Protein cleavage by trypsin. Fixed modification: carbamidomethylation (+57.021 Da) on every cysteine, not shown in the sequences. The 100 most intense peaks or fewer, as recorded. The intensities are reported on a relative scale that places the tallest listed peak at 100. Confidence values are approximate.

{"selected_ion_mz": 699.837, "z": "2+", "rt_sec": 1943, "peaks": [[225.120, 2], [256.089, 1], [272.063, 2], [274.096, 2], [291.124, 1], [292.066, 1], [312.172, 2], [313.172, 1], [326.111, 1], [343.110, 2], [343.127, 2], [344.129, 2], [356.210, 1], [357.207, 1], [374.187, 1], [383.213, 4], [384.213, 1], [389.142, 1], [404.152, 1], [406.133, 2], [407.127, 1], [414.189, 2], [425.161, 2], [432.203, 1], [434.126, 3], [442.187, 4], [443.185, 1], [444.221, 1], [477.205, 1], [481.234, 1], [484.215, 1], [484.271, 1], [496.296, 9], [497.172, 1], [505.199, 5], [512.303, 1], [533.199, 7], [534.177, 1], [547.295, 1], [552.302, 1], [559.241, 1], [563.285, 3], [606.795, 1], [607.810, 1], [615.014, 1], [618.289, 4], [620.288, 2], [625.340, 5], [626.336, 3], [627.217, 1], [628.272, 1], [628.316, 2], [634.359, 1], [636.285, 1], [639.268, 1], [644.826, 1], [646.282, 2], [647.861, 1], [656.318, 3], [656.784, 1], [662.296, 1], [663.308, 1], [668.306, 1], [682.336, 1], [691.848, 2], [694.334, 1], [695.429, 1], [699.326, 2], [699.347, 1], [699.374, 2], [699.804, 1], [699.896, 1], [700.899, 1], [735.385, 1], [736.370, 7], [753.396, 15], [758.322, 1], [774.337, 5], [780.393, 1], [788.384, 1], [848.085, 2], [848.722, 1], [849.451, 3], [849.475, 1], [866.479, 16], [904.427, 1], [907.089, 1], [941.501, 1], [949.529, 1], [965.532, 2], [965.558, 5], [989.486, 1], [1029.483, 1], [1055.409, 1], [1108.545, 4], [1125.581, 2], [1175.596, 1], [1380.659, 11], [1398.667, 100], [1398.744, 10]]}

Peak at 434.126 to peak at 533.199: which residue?
For a gap of 99.073, the match is valine (V), with residue mass 99.068.

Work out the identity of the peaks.
y2 = 312.17, y3 = 383.21, y4 = 496.30, y5 = 625.34, y6 = 753.40, y7 = 866.48, y8 = 965.56, y9 = 1125.58, y9^2 = 563.29, y11^2 = 656.32, b4 = 434.13, b5 = 533.20, b6 = 646.28, b7 = 774.34, y6-H2O = 735.39, y6-NH3 = 736.37, y7-NH3 = 849.45, y9-NH3 = 1108.55, b3-H2O = 256.09, b6-H2O = 628.27, a6 = 618.29, precursor = 1398.67, internal-LQEL = 484.27, y2 M+1 = 313.17, y3 M+1 = 384.21

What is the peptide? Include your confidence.
SGECVLQELAHR, very high, 99%

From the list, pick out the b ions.
b4, b5, b6 and b7.

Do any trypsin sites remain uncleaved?
No, none.

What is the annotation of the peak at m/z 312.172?
The peak at m/z 312.172 is assigned to y2, which represents the last 2 residues (HR), charge 1+.

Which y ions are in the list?
y2, y3, y4, y5, y6, y7, y8, y9 and y11.